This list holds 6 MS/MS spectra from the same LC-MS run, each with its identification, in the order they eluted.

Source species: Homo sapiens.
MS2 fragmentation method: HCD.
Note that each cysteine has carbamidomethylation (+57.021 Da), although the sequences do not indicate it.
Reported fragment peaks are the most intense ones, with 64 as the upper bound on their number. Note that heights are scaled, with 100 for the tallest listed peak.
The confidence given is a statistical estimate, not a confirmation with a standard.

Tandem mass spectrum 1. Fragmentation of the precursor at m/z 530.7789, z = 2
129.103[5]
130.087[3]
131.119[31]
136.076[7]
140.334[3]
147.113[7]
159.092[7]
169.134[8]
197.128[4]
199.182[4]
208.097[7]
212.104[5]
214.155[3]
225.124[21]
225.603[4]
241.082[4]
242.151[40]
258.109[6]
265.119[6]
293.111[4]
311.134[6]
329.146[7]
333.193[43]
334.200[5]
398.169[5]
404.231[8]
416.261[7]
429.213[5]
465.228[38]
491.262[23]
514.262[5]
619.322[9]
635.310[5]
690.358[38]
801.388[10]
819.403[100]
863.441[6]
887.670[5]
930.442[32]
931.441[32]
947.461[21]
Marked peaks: y1 at 147.113, y2 at 333.193, y3 at 404.231, y4 at 491.262, y5 at 619.322, y6 at 690.358, y7 at 819.403, y8 at 947.461, b2 at 242.151, y1-H2O at 129.103, y1-NH3 at 130.087, y7-H2O at 801.388, y8-NH3 at 930.442, y8-H2O(2+) at 465.228, b2-NH3 at 225.124, a2 at 214.155, internal QE at 258.109, internal QEA-H2O at 311.134, internal QEA at 329.146, immonium W at 159.092, y8-NH3 M+1 at 931.441
Proposed peptides:
1. IQEAQSAWK	high, 99%
Modified residues: none | Protein: Probable splicing factor YJU2B (YJU2B, P13994) | Location: 169-177

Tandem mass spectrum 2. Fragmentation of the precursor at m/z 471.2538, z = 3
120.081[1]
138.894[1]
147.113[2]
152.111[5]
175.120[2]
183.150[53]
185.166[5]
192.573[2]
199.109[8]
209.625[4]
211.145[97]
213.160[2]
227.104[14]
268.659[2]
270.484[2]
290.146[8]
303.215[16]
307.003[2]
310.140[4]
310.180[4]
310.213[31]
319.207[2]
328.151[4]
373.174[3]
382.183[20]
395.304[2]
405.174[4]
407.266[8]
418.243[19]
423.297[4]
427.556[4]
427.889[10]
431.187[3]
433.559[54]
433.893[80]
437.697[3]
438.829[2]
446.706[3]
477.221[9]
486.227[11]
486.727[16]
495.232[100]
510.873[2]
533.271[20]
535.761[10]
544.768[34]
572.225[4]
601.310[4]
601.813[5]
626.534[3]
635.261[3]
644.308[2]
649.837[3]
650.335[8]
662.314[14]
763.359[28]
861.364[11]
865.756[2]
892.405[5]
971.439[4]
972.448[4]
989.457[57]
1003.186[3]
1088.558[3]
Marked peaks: y1 at 147.113, y2 at 303.215, y2(2+) at 152.111, y3 at 418.243, y3(2+) at 209.625, y4 at 533.271, y5 at 662.314, y6 at 763.359, y6(2+) at 382.183, y7 at 892.405, y7(2+) at 446.706, y8 at 989.457, y8(2+) at 495.232, y9(2+) at 544.768, y10(2+) at 601.310, y11(2+) at 649.837, y11(3+) at 433.559, b2 at 211.145, b4 at 423.297, y5-H2O at 644.308, y6-H2O(2+) at 373.174, y7-H2O(2+) at 437.697, y8-H2O at 971.439, y8-H2O(2+) at 486.227, y9-H2O(2+) at 535.761, a2 at 183.150, a4 at 395.304, internal LV-CO at 185.166, internal PE-CO at 199.109, internal LV at 213.160, internal PE at 227.104, internal PET-H2O at 310.140, internal PLV at 310.213, internal PET at 328.151, internal PLVP at 407.266, internal PETED at 572.225, y11(3+) M+1 at 433.893, y10(2+) M+1 at 601.813, y8-H2O M+1 at 972.448
Proposed peptides:
1. IPLVPETEDDRK	high, 99%
Modified residues: none | Protein: Probable splicing factor YJU2B (YJU2B, P13994) | Location: 215-226

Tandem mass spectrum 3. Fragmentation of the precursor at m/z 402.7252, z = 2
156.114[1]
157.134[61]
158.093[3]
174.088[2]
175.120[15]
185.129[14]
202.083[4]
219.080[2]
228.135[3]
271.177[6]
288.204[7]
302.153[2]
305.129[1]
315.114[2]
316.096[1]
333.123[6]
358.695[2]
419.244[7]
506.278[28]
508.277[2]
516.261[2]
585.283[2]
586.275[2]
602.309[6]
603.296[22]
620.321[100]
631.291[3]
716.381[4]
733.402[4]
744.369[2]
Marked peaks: y1 at 175.120, y2 at 288.204, y3 at 419.244, y4 at 506.278, y5 at 620.321, y6 at 733.402, b2 at 185.129, y1-NH3 at 158.093, y5-H2O at 602.309, y5-NH3 at 603.296, y5-NH3(2+) at 302.153, y6-NH3 at 716.381, y6-NH3(2+) at 358.695, a2 at 157.134, a3 at 271.177, internal NS-CO at 174.088, internal NS at 202.083, internal SM at 219.080, internal LN at 228.135, internal NSM-H2O at 315.114, internal NSM at 333.123
Proposed peptides:
1. ALNSMLR	high, 99%
Modified residues: none | Protein: Probable splicing factor YJU2B (YJU2B, P13994) | Location: 181-187

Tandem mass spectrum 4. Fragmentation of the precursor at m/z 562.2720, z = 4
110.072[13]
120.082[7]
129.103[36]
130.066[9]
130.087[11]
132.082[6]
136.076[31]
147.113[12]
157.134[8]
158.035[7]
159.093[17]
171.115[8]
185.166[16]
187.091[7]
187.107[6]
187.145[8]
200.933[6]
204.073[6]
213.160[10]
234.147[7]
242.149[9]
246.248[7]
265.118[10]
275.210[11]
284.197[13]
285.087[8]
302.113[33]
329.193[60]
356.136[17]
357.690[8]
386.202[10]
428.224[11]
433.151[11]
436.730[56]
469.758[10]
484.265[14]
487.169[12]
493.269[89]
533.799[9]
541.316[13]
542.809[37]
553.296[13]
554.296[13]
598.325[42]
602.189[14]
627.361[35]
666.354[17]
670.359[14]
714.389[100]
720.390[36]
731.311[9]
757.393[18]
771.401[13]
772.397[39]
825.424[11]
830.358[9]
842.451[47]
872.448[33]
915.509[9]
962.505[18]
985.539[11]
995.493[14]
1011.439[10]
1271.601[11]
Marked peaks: y1 at 147.113, y2 at 275.210, y4 at 541.316, y5 at 670.359, y6 at 771.401, y6(2+) at 386.202, y7 at 872.448, y7(2+) at 436.730, y8 at 985.539, y8(2+) at 493.269, y9(2+) at 542.809, y1-H2O at 129.103, y1-NH3 at 130.087, y7-NH3(2+) at 428.224, y8-H2O(2+) at 484.265, y9-H2O(2+) at 533.799, y10-NH3(2+) at 598.325, immonium H at 110.072, immonium W at 159.093
Proposed peptides:
1. RWDM(ox)ADNEQVLTTEHEKK	fairly high, 90%
Modified residues: oxidation on M4 | Protein: Probable splicing factor YJU2B (YJU2B, P13994) | Location: 121-138

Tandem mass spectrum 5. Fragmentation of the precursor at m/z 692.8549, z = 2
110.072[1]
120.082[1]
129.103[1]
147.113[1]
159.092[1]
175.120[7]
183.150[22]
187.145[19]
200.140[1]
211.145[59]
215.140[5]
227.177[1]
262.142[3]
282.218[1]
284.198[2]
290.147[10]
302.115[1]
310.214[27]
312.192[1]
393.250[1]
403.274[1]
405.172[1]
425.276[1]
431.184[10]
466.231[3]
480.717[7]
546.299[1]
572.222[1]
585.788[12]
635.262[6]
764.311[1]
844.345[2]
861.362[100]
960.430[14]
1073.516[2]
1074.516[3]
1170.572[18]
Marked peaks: y1 at 175.120, y2 at 290.147, y3 at 405.172, y5 at 635.262, y6 at 764.311, y7 at 861.362, y7(2+) at 431.184, y8 at 960.430, y8(2+) at 480.717, y9 at 1073.516, y10 at 1170.572, y10(2+) at 585.788, b2 at 215.140, b3 at 312.192, b4 at 425.276, a2 at 187.145, a3 at 284.198, internal IP-CO at 183.150, internal IP at 211.145, internal PLV at 310.214, internal PETED at 572.222
Proposed peptides:
1. TIPLVPETEDDR	high, 99%
Modified residues: none | Protein: Probable splicing factor YJU2B (YJU2B, P13994) | Location: 214-225

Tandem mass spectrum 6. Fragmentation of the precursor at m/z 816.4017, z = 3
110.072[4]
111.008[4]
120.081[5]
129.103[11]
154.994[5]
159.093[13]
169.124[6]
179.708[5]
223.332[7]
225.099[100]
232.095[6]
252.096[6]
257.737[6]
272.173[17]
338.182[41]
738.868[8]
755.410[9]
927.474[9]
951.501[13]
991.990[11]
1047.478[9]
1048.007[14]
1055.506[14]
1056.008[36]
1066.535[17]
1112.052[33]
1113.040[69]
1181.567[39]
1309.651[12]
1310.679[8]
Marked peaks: y8 at 951.501, y9 at 1066.535, y10 at 1181.567, y11 at 1309.651, y18(2+) at 1055.506, y19(2+) at 1112.052, b2 at 225.099, b3 at 338.182, immonium H at 110.072, immonium F at 120.081, immonium W at 159.093
Proposed peptides:
1. SHIQEAQSAWKDDFALNSMLR	fairly high, 90%
Modified residues: none | Protein: Probable splicing factor YJU2B (YJU2B, P13994) | Location: 167-187